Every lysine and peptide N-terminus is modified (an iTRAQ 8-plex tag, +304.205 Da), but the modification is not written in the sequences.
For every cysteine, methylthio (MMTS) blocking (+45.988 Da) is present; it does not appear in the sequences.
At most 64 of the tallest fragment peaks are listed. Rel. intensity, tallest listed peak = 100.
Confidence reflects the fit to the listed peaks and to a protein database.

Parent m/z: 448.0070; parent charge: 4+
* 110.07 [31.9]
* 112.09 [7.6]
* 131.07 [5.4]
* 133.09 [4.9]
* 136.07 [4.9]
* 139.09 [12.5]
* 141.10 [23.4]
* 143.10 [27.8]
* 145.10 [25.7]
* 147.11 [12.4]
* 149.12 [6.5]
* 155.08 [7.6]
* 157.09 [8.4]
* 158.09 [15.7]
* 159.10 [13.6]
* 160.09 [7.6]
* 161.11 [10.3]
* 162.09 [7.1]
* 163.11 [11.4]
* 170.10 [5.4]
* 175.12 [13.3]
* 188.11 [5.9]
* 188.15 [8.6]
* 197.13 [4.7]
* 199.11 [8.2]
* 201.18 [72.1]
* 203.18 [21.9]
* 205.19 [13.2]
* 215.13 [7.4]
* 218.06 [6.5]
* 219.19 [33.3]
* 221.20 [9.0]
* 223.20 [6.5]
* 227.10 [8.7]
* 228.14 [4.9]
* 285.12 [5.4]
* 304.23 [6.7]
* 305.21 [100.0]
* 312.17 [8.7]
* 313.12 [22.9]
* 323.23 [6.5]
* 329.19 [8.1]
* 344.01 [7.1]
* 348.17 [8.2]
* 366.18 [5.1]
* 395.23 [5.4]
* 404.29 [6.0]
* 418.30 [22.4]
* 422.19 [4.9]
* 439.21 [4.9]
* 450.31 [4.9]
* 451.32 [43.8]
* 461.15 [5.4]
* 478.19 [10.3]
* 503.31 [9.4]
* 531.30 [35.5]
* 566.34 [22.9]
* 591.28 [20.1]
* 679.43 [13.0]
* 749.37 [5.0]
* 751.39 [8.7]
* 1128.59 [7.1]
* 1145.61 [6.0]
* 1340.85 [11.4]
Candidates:
- PEINTNHLDK - highly likely
PTMs: only the fixed ones
Elemental formula: C64[13C]14H129N21[15N]2O24
Calculated mass: 1787.9991 Da
Precursor error: -0.1 ppm
Bond coverage: 4 of 9
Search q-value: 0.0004
From protein: Isopentenyl-diphosphate Delta-isomerase 1 (IDI1, Q13907)
Observed mass: 1787.999 Da
Order not fixed by the main ion series: P1-I3, N4-H7
Assignments: 110.07 Imm-H, 305.21 tag ion, 451.32 y1, 503.31 a2, 566.34 y2, 679.43 y3, 1128.59 y7-NH3, 1145.61 y7

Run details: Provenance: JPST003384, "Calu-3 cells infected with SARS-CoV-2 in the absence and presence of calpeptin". Source organism: Homo sapiens. Sample details: strain: Calu-3; material: cells. Proteins were digested with trypsin. Spectrometer: TripleTOF 5600.